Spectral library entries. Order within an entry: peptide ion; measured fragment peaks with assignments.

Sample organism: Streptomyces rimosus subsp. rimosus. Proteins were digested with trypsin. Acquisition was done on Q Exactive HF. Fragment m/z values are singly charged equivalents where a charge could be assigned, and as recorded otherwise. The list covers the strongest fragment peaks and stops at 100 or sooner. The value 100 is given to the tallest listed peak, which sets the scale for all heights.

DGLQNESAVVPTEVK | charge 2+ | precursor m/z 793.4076
> 110.072 , 3.7
> 129.103 , 4.1 "y1-H2O"
> 130.087 , 2.2 "y1-NH3"
> 131.117 , 1.0
> 143.118 , 1.5 "int GL-CO"
> 147.113 , 5.1 "y1"
> 158.092 , 1.0
> 171.113 , 2.7 "int GL"
> 173.056 , 3.2 "b2"
> 173.129 , 1.6
> 175.120 , 6.0
> 181.097 , 1.3 "int PT-H2O"
> 191.083 , 1.4
> 199.108 , 2.7 "int PT"
> 201.124 , 1.3
> 215.139 , 1.8
> 225.098 , 1.2
> 225.123 , 1.4
> 226.082 , 3.4 "int NE-H2O"
> 240.134 , 3.0
> 242.150 , 5.4 "int LQ"
> 243.109 , 4.3 "int QN"
> 243.134 , 1.2
> 244.093 , 3.1 "int NE"
> 246.182 , 6.8 "y2"
> 258.145 , 10.8 "a3"
> 268.130 , 2.7 "b3-H2O"
> 286.140 , 13.8 "b3"
> 299.172 , 1.6 "int GLQ"
> 300.153 , 1.2
> 303.167 , 3.0
> 310.141 , 4.9 "int PTE-H2O"
> 328.151 , 10.5 "int PTE"
> 330.167 , 2.5 "int TEV"
> 355.125 , 1.9
> 357.178 , 1.8
> 357.214 , 4.5 "y3-H2O"
> 372.152 , 3.4 "int QNE"
> 375.225 , 2.9 "y3"
> 384.152 , 1.6
> 387.189 , 1.9 "int ESAV"
> 399.225 , 3.9
> 409.209 , 2.3
> 414.199 , 4.3 "b4"
> 424.140 , 1.8
> 427.219 , 15.0 "int VPTE"
> 466.193 , 3.2
> 475.268 , 1.6
> 476.274 , 3.2 "y4"
> 483.218 , 2.5
> 484.205 , 1.9
> 495.184 , 3.0
> 501.232 , 3.6
> 511.215 , 4.7 "b5-NH3"
> 512.206 , 1.7
> 513.196 , 1.8
> 526.290 , 3.1
> 528.242 , 2.0 "b5"
> 542.258 , 1.3
> 555.317 , 6.5 "y5-H2O"
> 573.326 , 100.0 "y5"
> 595.244 , 1.0
> 600.301 , 1.6
> 611.282 , 1.2
> 612.263 , 4.6
> 629.291 , 1.6 "a6"
> 640.260 , 4.9 "b6-NH3"
> 657.285 , 4.4 "b6"
> 672.395 , 24.2 "y6"
> 694.320 , 1.0
> 709.273 , 1.3
> 711.338 , 1.5
> 727.287 , 1.3 "b7-NH3"
> 771.464 , 11.7 "y7"
> 776.444 , 1.5
> 780.315 , 2.8
> 797.338 , 1.5 "b8-H2O"
> 798.334 , 2.1 "b8-NH3"
> 815.353 , 1.8 "b8"
> 842.501 , 11.2 "y8"
> 896.419 , 1.2 "b9-H2O"
> 897.400 , 3.4 "b9-NH3"
> 914.420 , 4.5 "b9"
> 929.533 , 30.9 "y9"
> 983.566 , 7.0
> 1015.563 , 7.5
> 1040.570 , 1.5 "y10-H2O"
> 1058.577 , 10.3 "y10"
> 1086.597 , 3.9
> 1155.596 , 2.7 "y11-NH3"
> 1157.573 , 1.2
> 1172.618 , 19.3 "y11"
> 1177.621 , 1.1
> 1282.667 , 6.2 "y12-H2O"
> 1283.648 , 3.6 "y12-NH3"
> 1300.686 , 1.6 "y12"
> 1333.724 , 3.1
> 1567.788 , 4.3
Reliability: 99%

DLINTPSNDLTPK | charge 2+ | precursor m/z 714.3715
> 101.072 , 13.0
> 102.056 , 6.2
> 110.072 , 49.2
> 120.081 , 10.3
> 129.066 , 7.4
> 129.103 , 24.4 "y1-H2O"
> 130.087 , 8.0 "y1-NH3"
> 136.076 , 8.6
> 143.118 , 9.6
> 147.113 , 23.7 "y1"
> 171.113 , 13.2
> 175.119 , 13.5
> 183.113 , 19.0
> 185.165 , 14.6
> 197.129 , 9.6
> 199.181 , 43.5
> 200.140 , 4.6
> 201.124 , 45.9 "a2"
> 204.135 , 5.6
> 213.087 , 4.9
> 213.160 , 11.5
> 215.140 , 13.9
> 216.098 , 12.2
> 226.155 , 15.7 "y2-H2O"
> 227.176 , 35.3
> 228.135 , 76.6
> 229.119 , 51.4 "b2"
> 242.151 , 4.3
> 243.134 , 20.2
> 244.166 , 100.0 "y2"
> 273.135 , 16.6
> 301.132 , 17.9
> 301.187 , 21.9
> 302.099 , 10.9
> 329.182 , 7.4 "int INT"
> 330.128 , 10.0
> 341.219 , 8.9 "int LIN"
> 342.201 , 14.7 "b3"
> 345.215 , 7.6 "y3"
> 357.178 , 14.9
> 357.249 , 8.5
> 372.177 , 7.7
> 382.188 , 9.4
> 414.160 , 6.2 "int PSND"
> 415.184 , 7.9
> 428.288 , 16.1
> 442.271 , 5.8
> 444.208 , 4.4 "int NDLT"
> 455.205 , 16.1
> 470.262 , 6.2
> 514.250 , 4.7
> 534.772 , 5.7 "y10-H2O++"
> 535.267 , 4.5 "y10-NH3++"
> 543.317 , 13.0
> 557.294 , 5.5 "b5"
> 570.224 , 5.7
> 581.286 , 4.8
> 592.297 , 4.5
> 599.296 , 5.9
> 601.322 , 27.5
> 610.277 , 11.0
> 628.294 , 8.5 "int PSNDLT"
> 657.302 , 4.6
> 658.342 , 43.2
> 670.364 , 10.8
> 686.340 , 10.6
> 696.322 , 7.8
> 711.344 , 4.4
> 729.354 , 7.0
> 733.289 , 10.8
> 757.410 , 24.0
> 774.405 , 7.0 "y7"
> 825.354 , 9.5
> 828.441 , 24.9
> 829.455 , 8.2
> 843.380 , 5.9
> 846.375 , 8.3
> 853.440 , 5.9 "y8-H2O"
> 871.453 , 50.9 "y8"
> 889.383 , 6.7
> 940.436 , 7.1
> 954.490 , 6.4 "y9-H2O"
> 957.494 , 32.5
> 972.500 , 9.1 "y9"
> 987.497 , 9.7
> 1021.579 , 6.3
> 1050.512 , 4.3
> 1052.594 , 4.8
> 1068.527 , 23.3 "y10-H2O"
> 1086.540 , 54.2 "y10"
> 1103.472 , 6.6
> 1128.613 , 6.8
> 1185.518 , 4.3
> 1199.620 , 15.2 "y11"
> 1202.548 , 10.1
> 1291.668 , 4.3
> 1300.623 , 13.1
> 1410.702 , 6.7
> 1427.729 , 76.4
> 1857.899 , 6.4
Reliability: 99%

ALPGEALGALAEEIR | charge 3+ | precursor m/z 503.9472
> 106.048 , 3.9
> 110.072 , 29.8
> 115.087 , 5.1
> 116.071 , 3.2
> 120.081 , 57.0
> 127.087 , 5.0 "int PG-CO"
> 129.066 , 3.7 "int GA"
> 129.103 , 14.3
> 130.066 , 4.4
> 130.086 , 3.2
> 136.076 , 21.0
> 143.118 , 4.6 "int LG-CO"
> 147.113 , 9.5
> 155.082 , 18.3 "int PG"
> 157.134 , 68.0 "a2"
> 158.093 , 10.9 "y1-NH3"
> 159.078 , 4.5 "int GE-CO"
> 159.093 , 6.4
> 167.056 , 2.9
> 167.094 , 3.0
> 169.134 , 6.8
> 171.114 , 5.1 "int LG"
> 173.093 , 8.1 "int EA-CO"
> 175.120 , 43.6 "y1"
> 183.150 , 6.7 "int LP-CO"
> 185.093 , 5.2
> 185.129 , 28.1 "b2"
> 185.166 , 6.9
> 187.072 , 6.4 "int GE"
> 191.083 , 11.5
> 195.089 , 3.1
> 197.130 , 8.5
> 199.109 , 2.9
> 199.183 , 3.4
> 201.087 , 13.4 "int EA"
> 201.125 , 5.0
> 205.098 , 4.2
> 211.145 , 4.5 "int LP"
> 212.104 , 2.6
> 213.088 , 4.2
> 213.160 , 3.3
> 215.140 , 4.3 "int EI-CO"
> 217.136 , 5.3
> 219.114 , 2.9
> 219.152 , 2.6
> 226.120 , 3.5
> 227.177 , 4.3
> 229.119 , 5.5
> 233.165 , 3.8
> 235.107 , 3.6
> 242.151 , 4.8 "int ALG"
> 243.134 , 3.9 "int EI"
> 245.077 , 2.6
> 245.132 , 6.3
> 258.109 , 11.9 "int GEA"
> 260.198 , 6.0
> 268.167 , 6.2 "int LPG"
> 271.178 , 6.5 "y2-NH3"
> 284.125 , 35.2 "int PGE"
> 288.203 , 35.7 "y2"
> 300.063 , 3.6
> 306.161 , 10.3
> 313.189 , 3.5 "int ALGA"
> 324.132 , 3.2
> 334.141 , 4.4
> 341.148 , 4.7
> 355.164 , 40.3 "int PGEA"
> 377.184 , 5.1
> 401.290 , 4.7
> 405.231 , 2.7
> 417.248 , 19.8 "y3"
> 440.253 , 7.6 "a5"
> 455.175 , 4.1
> 468.250 , 12.3 "b5"
> 483.224 , 4.6
> 507.258 , 3.7
> 525.270 , 12.1 "int PGEALG"
> 528.287 , 2.5
> 530.332 , 10.9
> 534.276 , 3.8
> 546.291 , 56.8 "y4"
> 568.320 , 10.7
> 578.302 , 6.2
> 596.306 , 35.9
> 599.313 , 5.9 "y5-H2O"
> 617.327 , 100.0 "y5"
> 633.343 , 11.0
> 643.415 , 5.2
> 651.299 , 5.2
> 709.389 , 8.1 "b8"
> 730.411 , 26.1 "y6"
> 732.406 , 3.9
> 780.429 , 3.7 "b9"
> 798.337 , 2.5
> 801.451 , 6.6 "y7"
> 858.472 , 45.8 "y8"
> 971.565 , 5.3 "y9"
> 972.559 , 6.0
> 1042.599 , 4.6 "y10"
> 1228.666 , 3.0 "y12"
Reliability: 99%

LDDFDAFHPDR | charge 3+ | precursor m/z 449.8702
> 101.071 , 2.3
> 102.055 , 2.3
> 103.055 , 1.3
> 106.044 , 2.7
> 110.072 , 23.5 "immonium H"
> 112.087 , 3.2 "immonium R-NH3"
> 116.071 , 1.9
> 120.081 , 59.7 "immonium F"
> 127.087 , 1.0
> 129.102 , 3.6
> 130.064 , 1.2
> 130.087 , 2.0
> 136.076 , 8.9
> 141.102 , 2.4
> 143.118 , 2.3
> 147.113 , 3.7
> 155.081 , 1.8
> 157.133 , 3.3
> 158.092 , 3.4 "y1-NH3"
> 159.092 , 3.3
> 166.087 , 1.8
> 167.081 , 1.4
> 169.098 , 1.4
> 175.087 , 2.4
> 175.119 , 40.1 "y1"
> 183.114 , 7.8
> 183.150 , 64.6
> 185.056 , 2.5
> 185.092 , 3.1
> 185.129 , 1.9
> 185.165 , 5.0
> 191.083 , 5.3
> 195.076 , 1.3
> 197.128 , 1.5
> 199.108 , 1.8
> 201.087 , 2.2
> 201.124 , 7.2 "a2"
> 203.066 , 2.4
> 203.102 , 2.1
> 211.145 , 19.2
> 213.087 , 10.4
> 213.160 , 3.9
> 219.150 , 16.7
> 227.102 , 1.9
> 229.119 , 5.0 "b2"
> 231.061 , 3.7
> 231.097 , 2.6
> 235.108 , 14.5
> 237.123 , 2.3
> 247.144 , 1.6
> 249.123 , 2.0
> 263.103 , 9.5
> 269.123 , 2.3
> 282.181 , 3.9
> 285.142 , 5.7
> 287.135 , 3.1
> 290.145 , 2.3 "y2"
> 304.163 , 1.8
> 334.140 , 2.8 "int FDA"
> 336.166 , 1.9 "y5++"
> 337.161 , 4.7
> 356.172 , 2.3 "int AFH"
> 360.154 , 3.7
> 370.173 , 1.8 "y3-NH3"
> 371.684 , 3.2 "y6++"
> 378.131 , 5.8 "int DDF"
> 387.200 , 33.5 "y3"
> 411.224 , 2.0
> 429.198 , 1.8 "y7++"
> 461.242 , 1.1
> 473.216 , 3.8
> 490.241 , 15.5
> 493.157 , 2.4 "int DDFD"
> 502.734 , 2.4 "y8++"
> 524.258 , 23.1 "y4"
> 564.194 , 2.0
> 601.277 , 1.6
> 602.344 , 1.2
> 619.285 , 14.6
> 635.340 , 1.5
> 671.327 , 13.5 "y5"
> 673.319 , 1.3
> 690.321 , 100.0
> 715.416 , 1.1
> 742.365 , 14.0 "y6"
> 803.405 , 58.2
> 813.386 , 1.4
> 857.393 , 14.2 "y7"
> 897.427 , 18.5
> 1004.454 , 1.7 "y8"
> 1156.675 , 1.3
Reliability: 99%

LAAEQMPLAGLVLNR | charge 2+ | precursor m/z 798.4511
> 110.072 , 4.2
> 120.081 , 9.6
> 129.103 , 3.0
> 136.076 , 4.4
> 143.082 , 2.3 "int AA"
> 143.117 , 2.0 "int GL-CO"
> 147.112 , 1.8
> 155.080 , 1.5
> 157.134 , 4.8 "a2"
> 159.091 , 3.3
> 169.096 , 1.4
> 169.134 , 2.5
> 171.112 , 2.0 "int GL"
> 173.091 , 1.8 "int AE-CO"
> 175.120 , 10.5 "y1"
> 177.103 , 4.8
> 183.150 , 3.3 "int PL-CO"
> 185.129 , 11.5 "b2"
> 185.165 , 3.2 "int LV-CO"
> 187.143 , 1.4
> 191.092 , 2.3
> 197.129 , 4.1
> 201.088 , 6.2 "int AE"
> 201.122 , 1.5
> 205.098 , 3.0
> 211.145 , 3.2 "int PL"
> 213.161 , 3.2 "int LV"
> 215.138 , 1.9
> 227.177 , 2.4
> 232.139 , 2.8
> 233.131 , 2.0
> 240.099 , 2.5 "int EQ-H2O"
> 240.134 , 1.4
> 242.151 , 3.1 "int LAG"
> 256.166 , 7.4 "b3"
> 258.109 , 5.0 "int EQ"
> 268.164 , 2.0
> 272.125 , 3.2 "int AAE"
> 286.138 , 1.9
> 289.160 , 2.1 "y2"
> 296.159 , 1.7
> 300.155 , 2.4
> 302.098 , 2.1
> 325.188 , 1.5
> 329.147 , 9.6 "int AEQ"
> 343.161 , 1.6
> 347.168 , 1.6
> 355.162 , 2.6
> 357.213 , 2.4 "a4"
> 369.179 , 1.5
> 385.209 , 5.1 "b4"
> 400.186 , 3.2 "int AAEQ"
> 402.244 , 4.5 "y3"
> 423.227 , 1.8
> 424.219 , 1.8
> 427.203 , 1.8
> 442.230 , 1.7
> 452.288 , 1.4 "int PLAGL"
> 468.246 , 1.6
> 501.318 , 2.9 "y4"
> 513.270 , 5.5 "b5"
> 528.264 , 1.9
> 531.224 , 2.3
> 551.280 , 2.7
> 568.309 , 1.7
> 587.335 , 1.7
> 626.298 , 1.6 "b6-H2O"
> 644.314 , 3.0 "b6"
> 656.410 , 3.7
> 671.424 , 9.1 "y6"
> 742.460 , 7.5 "y7"
> 757.393 , 6.0
> 792.381 , 4.1
> 792.864 , 1.6
> 826.523 , 3.1
> 855.557 , 2.3 "y8"
> 856.459 , 6.9
> 908.411 , 2.6
> 935.562 , 2.7 "y9-NH3"
> 952.597 , 100.0 "y9"
> 955.531 , 6.4
> 987.455 , 2.3
> 1032.546 , 3.2
> 1042.613 , 8.3
> 1068.628 , 7.2
> 1083.638 , 20.4 "y10"
> 1131.618 , 2.4
> 1157.569 , 1.5
> 1159.528 , 1.6
> 1194.682 , 2.9 "y11-NH3"
> 1195.666 , 1.5
> 1211.694 , 10.0 "y11"
> 1287.715 , 1.6
> 1340.722 , 4.1 "y12"
> 1411.759 , 2.5 "y13"
> 1682.798 , 1.4
> 1830.850 , 2.0
> 1916.897 , 1.6
> 1974.926 , 6.3
> 2074.944 , 7.7
Reliability: 99%

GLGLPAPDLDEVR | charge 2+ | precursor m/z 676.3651
> 101.072 , 10.6
> 102.056 , 4.7 "immonium E"
> 110.072 , 15.4
> 115.087 , 3.4
> 120.082 , 27.7
> 127.087 , 2.4
> 129.066 , 3.0
> 129.103 , 10.1
> 130.066 , 3.3
> 130.087 , 2.3
> 136.076 , 5.9
> 141.103 , 9.8 "int PA-CO"
> 143.082 , 3.3
> 143.118 , 16.1 "a2"
> 145.097 , 2.4
> 147.114 , 3.6
> 155.082 , 3.3
> 157.134 , 2.3
> 159.092 , 13.7
> 169.098 , 9.7 "int PA"
> 169.134 , 4.5
> 171.113 , 15.5 "b2"
> 173.129 , 2.0
> 175.120 , 15.8 "y1"
> 177.103 , 1.9
> 179.049 , 5.5
> 183.113 , 3.1
> 185.092 , 1.7 "int PD-CO"
> 185.129 , 2.3
> 185.165 , 3.2
> 187.072 , 2.1
> 187.145 , 2.0
> 191.087 , 2.4
> 197.129 , 4.3
> 199.108 , 1.9
> 200.103 , 1.8
> 200.140 , 1.8 "a3"
> 201.124 , 4.7
> 209.105 , 2.2
> 211.144 , 1.7 "int LP"
> 211.181 , 2.7
> 212.103 , 2.1
> 213.088 , 4.2 "int PD"
> 213.161 , 2.8
> 215.140 , 2.9
> 217.083 , 2.8
> 223.158 , 1.8
> 228.135 , 41.3 "b3"
> 239.176 , 4.4
> 240.099 , 2.5
> 240.135 , 2.2
> 242.151 , 4.3
> 257.125 , 2.9
> 274.188 , 6.3 "y2"
> 284.125 , 1.9 "int APD"
> 295.213 , 1.7
> 296.196 , 2.6
> 313.224 , 16.8 "a4"
> 341.219 , 2.7 "b4"
> 368.164 , 1.9
> 374.217 , 1.8
> 384.228 , 4.6
> 403.233 , 6.0 "y3"
> 445.257 , 3.1
> 448.218 , 2.6
> 518.260 , 3.1 "y4"
> 558.341 , 2.3
> 559.258 , 1.9
> 609.303 , 4.4
> 631.345 , 12.6 "y5"
> 640.341 , 1.8
> 644.313 , 2.8
> 659.390 , 8.6
> 673.416 , 2.3
> 690.399 , 2.3
> 708.309 , 1.9
> 715.315 , 2.1
> 743.333 , 2.2
> 746.372 , 3.6 "y6"
> 758.357 , 4.3
> 761.423 , 1.9
> 772.474 , 8.3
> 786.355 , 5.7
> 793.437 , 2.3
> 795.393 , 2.1
> 830.397 , 2.5
> 843.423 , 46.8 "y7"
> 905.430 , 2.9
> 914.458 , 6.5 "y8"
> 933.424 , 1.9
> 973.481 , 2.6
> 994.493 , 1.9 "y9-NH3"
> 1006.527 , 2.1
> 1011.514 , 100.0 "y9"
> 1104.530 , 1.8
> 1104.668 , 4.4
> 1416.843 , 7.2
> 1455.764 , 1.7
> 1563.924 , 5.0
> 1678.938 , 4.0
Reliability: 99%